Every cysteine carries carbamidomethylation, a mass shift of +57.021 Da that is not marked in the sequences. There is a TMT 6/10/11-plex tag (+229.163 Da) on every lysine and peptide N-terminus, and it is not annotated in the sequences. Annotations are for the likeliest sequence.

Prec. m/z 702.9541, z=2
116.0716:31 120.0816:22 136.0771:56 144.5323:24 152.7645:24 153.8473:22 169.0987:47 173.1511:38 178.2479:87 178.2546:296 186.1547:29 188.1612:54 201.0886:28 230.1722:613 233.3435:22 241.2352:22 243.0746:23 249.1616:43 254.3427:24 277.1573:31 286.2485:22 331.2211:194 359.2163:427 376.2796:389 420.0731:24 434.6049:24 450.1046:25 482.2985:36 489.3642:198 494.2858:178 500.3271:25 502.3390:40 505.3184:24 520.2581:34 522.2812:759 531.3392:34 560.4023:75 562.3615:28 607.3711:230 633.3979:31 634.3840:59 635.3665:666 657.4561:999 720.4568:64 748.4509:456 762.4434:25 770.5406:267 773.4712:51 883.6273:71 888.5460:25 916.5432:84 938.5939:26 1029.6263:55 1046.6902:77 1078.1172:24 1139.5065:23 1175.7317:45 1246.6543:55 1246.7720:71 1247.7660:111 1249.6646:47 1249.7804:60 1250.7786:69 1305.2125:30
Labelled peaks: y1 (376.28); y2 (489.36); y3 (560.40); y4 (657.46); y5 (770.54); y6 (883.63); y7 (1046.69); b1 (359.22); b2 (522.28); b3 (635.37); b4 (748.45); b6 (916.54); b7 (1029.63); a1 (331.22); a2 (494.29); a3 (607.37); a4 (720.46); a6 (888.55); int PA (169.10); int YI-CO (249.16); int YI (277.16); Imm-Y (136.08); cleaved tag (230.17)
Assignment: EYILPALK (prob. 0.99)
Mods: only the fixed ones
Theoretical neutral mass: 1403.8794 Da
Bond coverage: 7 of 7
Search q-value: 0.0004
Protein match: Stage 0 sporulation protein A homolog (Dhaf_1205, B8G148)
Location: 90-97
Taxon: Desulfitobacterium hafniense
Neutral mass: 1403.894 Da
Residues the ladder does not order: none

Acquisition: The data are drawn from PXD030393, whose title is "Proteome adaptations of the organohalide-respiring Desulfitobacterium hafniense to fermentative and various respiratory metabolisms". This sample is of Desulfitobacterium hafniense DCB-2 origin. Experimental condition: strain: DCB-2; material: cells; extract: OFF-Gel peptide fraction; fraction: 06. Proteolysis was carried out with trypsin. Acquisition: HCD on Orbitrap Fusion Lumos.